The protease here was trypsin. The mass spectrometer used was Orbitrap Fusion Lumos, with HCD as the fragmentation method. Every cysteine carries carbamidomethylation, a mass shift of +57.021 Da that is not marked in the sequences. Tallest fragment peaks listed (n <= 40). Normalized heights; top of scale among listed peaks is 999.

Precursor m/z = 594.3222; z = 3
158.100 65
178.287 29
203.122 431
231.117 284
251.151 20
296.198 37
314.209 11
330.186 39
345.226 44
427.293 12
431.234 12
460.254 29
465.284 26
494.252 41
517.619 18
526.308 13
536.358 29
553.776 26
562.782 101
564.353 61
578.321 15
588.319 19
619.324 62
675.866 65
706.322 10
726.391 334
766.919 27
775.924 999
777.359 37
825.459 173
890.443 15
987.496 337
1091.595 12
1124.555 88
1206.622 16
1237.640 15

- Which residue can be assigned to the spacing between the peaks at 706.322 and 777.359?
  The distance between the peaks is 71.037, which fits the residue mass of alanine (A), 71.037.

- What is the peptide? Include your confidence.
  1) MVVTLIHPIAMDDGLR: 99%

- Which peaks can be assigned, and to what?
  345.226: y3, 460.254: y4, 706.322: y6, 777.359: y7, 890.443: y8, 987.496: y9, 494.252: y9^2, 1124.555: y10, 562.782: y10^2, 1237.640: y11, 619.324: y11^2, 675.866: y12^2, 726.391: y13^2, 775.924: y14^2, 517.619: y14^3, 825.459: y15^2, 231.117: b2, 330.186: b3, 431.234: b4, 553.776: y10-18^2, 766.919: y14-18^2, 526.308: b5-18, 203.122: a2, 588.319: prec-18^3, 251.151: internal IH, 296.198: internal VTL-18, 314.209: internal VTL, 427.293: internal VTLI, 465.284: internal TLIH